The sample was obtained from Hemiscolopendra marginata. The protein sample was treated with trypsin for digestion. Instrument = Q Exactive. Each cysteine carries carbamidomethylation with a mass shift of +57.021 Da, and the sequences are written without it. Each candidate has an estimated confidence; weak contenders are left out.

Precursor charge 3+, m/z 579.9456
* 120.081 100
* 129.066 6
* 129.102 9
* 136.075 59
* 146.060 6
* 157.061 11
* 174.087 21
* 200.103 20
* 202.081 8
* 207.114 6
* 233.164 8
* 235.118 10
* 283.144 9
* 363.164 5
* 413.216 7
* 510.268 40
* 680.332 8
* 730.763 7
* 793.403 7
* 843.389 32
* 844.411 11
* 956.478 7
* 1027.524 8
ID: NSFYAQALGEFPHEK
Estimated confidence: 0.90
Error: -0.5 ppm; Explained intensity: 82%; Bond coverage: 6 of 14; Measured neutral mass: 1736.815 Da
Peak annotations: 120.081: F immonium; 129.102: y1-H2O; 136.075: Y immonium; 174.087: a2; 200.103: AQ internal; 202.081: b2; 207.114: y3^2; 235.118: PH internal; 363.164: YAQ internal; 413.216: y3; 510.268: y4; 843.389: y7; 956.478: y8; 1027.524: y9